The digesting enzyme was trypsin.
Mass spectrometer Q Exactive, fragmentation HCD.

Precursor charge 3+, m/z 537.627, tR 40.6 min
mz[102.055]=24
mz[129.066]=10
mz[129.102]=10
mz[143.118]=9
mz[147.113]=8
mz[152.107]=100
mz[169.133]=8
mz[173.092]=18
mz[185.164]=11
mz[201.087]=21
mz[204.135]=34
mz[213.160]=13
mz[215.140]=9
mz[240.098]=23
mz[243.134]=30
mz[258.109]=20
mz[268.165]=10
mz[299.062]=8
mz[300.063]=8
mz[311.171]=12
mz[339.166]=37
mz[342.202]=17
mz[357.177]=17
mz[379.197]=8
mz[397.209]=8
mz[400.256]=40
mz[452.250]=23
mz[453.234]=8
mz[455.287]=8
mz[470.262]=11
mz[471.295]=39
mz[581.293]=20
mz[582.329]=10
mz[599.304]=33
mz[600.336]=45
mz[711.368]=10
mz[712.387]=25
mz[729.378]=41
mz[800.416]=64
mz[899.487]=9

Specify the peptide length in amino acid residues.
It has 14 residues.

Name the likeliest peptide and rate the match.
EQVLEIVAEEAK(+68.03)GK [confident]

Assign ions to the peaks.
* 102.06 = a1
* 129.10 = y1-H2O
* 147.11 = y1
* 173.09 = internal-AE-CO
* 185.16 = internal-VL-CO
* 201.09 = internal-AE
* 204.14 = y2
* 213.16 = internal-VL
* 215.14 = internal-LE-CO
* 240.10 = b2-H2O
* 243.13 = internal-LE
* 258.11 = b2
* 268.17 = internal-AK(+68.03)
* 339.17 = b3-H2O
* 342.20 = internal-VLE
* 357.18 = b3
* 379.20 = internal-EAK(+68.03)-H2O
* 397.21 = internal-EAK(+68.03)
* 400.26 = y3
* 452.25 = b4-H2O
* 453.23 = b4-NH3
* 455.29 = internal-VLEI
* 470.26 = b4
* 471.30 = y4
* 581.29 = b5-H2O
* 582.33 = y5-H2O
* 599.30 = b5
* 600.34 = y5
* 711.37 = y6-H2O
* 712.39 = b6
* 729.38 = y6
* 800.42 = y7
* 899.49 = y8

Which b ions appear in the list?
b2, b3, b4, b5 and b6.